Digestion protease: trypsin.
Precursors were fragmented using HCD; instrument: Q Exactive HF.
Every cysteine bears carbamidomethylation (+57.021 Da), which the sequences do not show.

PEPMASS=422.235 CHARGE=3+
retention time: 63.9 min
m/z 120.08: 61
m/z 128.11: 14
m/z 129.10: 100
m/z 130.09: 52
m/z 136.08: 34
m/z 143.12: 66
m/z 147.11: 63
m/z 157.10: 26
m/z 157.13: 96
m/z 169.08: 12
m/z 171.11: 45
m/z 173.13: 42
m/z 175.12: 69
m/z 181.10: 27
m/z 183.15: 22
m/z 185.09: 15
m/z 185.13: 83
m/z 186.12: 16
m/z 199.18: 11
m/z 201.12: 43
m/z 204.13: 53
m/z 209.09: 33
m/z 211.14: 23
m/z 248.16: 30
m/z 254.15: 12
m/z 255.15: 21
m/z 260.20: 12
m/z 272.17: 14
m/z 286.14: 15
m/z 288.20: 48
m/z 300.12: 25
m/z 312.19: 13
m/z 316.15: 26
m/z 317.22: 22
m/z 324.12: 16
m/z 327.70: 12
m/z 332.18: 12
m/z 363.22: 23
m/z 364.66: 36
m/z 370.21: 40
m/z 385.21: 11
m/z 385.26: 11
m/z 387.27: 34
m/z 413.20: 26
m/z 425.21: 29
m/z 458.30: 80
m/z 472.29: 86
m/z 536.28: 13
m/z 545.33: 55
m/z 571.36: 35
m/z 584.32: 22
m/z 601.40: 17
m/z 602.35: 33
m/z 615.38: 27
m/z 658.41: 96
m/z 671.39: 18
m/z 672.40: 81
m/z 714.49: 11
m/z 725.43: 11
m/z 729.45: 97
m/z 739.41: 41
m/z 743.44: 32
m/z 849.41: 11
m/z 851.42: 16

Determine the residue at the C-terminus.
K, that is, lysine.

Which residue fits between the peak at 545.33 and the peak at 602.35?
gap=57.02; residue=glycine (G); residue mass=57.02

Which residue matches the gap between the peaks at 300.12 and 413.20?
Taking the difference yields 113.08, in agreement with leucine or isoleucine (L/I), residue mass 113.08.

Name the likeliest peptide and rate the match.
PSDLIHGEVLGK (confidence 99%)

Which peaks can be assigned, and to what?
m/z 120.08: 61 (?)
m/z 128.11: 14 (?)
m/z 129.10: 100 (y1-18)
m/z 130.09: 52 (y1-17)
m/z 136.08: 34 (?)
m/z 143.12: 66 (?)
m/z 147.11: 63 (y1)
m/z 157.10: 26 (a2)
m/z 157.13: 96 (?)
m/z 169.08: 12 (?)
m/z 171.11: 45 (?)
m/z 173.13: 42 (?)
m/z 175.12: 69 (?)
m/z 181.10: 27 (?)
m/z 183.15: 22 (?)
m/z 185.09: 15 (b2)
m/z 185.13: 83 (?)
m/z 186.12: 16 (y2-18)
m/z 199.18: 11 (?)
m/z 201.12: 43 (?)
m/z 204.13: 53 (y2)
m/z 209.09: 33 (?)
m/z 211.14: 23 (?)
m/z 248.16: 30 (?)
m/z 254.15: 12 (?)
m/z 255.15: 21 (?)
m/z 260.20: 12 (?)
m/z 272.17: 14 (?)
m/z 286.14: 15 (internal GEV)
m/z 288.20: 48 (?)
m/z 300.12: 25 (b3)
m/z 312.19: 13 (?)
m/z 316.15: 26 (internal SDL)
m/z 317.22: 22 (y3)
m/z 324.12: 16 (?)
m/z 327.70: 12 (?)
m/z 332.18: 12 (b6^2+)
m/z 363.22: 23 (?)
m/z 364.66: 36 (?)
m/z 370.21: 40 (y7^2+)
m/z 385.21: 11 (a4)
m/z 385.26: 11 (?)
m/z 387.27: 34 (?)
m/z 413.20: 26 (b4)
m/z 425.21: 29 (b8^2+)
m/z 458.30: 80 (?)
m/z 472.29: 86 (?)
m/z 536.28: 13 (?)
m/z 545.33: 55 (y5)
m/z 571.36: 35 (?)
m/z 584.32: 22 (y11^2+)
m/z 601.40: 17 (?)
m/z 602.35: 33 (y6)
m/z 615.38: 27 (?)
m/z 658.41: 96 (?)
m/z 671.39: 18 (?)
m/z 672.40: 81 (?)
m/z 714.49: 11 (?)
m/z 725.43: 11 (?)
m/z 729.45: 97 (?)
m/z 739.41: 41 (y7)
m/z 743.44: 32 (?)
m/z 849.41: 11 (b8)
m/z 851.42: 16 (?)

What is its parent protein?
LIM domain kinase 1 (LIMK1, P53667), residues 336 to 347.

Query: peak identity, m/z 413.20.
m/z 413.20, ion b4, the first 4 residues (PSDL), charge 1+.

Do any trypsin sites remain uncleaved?
Zero missed sites.

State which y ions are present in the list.
y1, y2, y3, y5, y6, y7 and y11.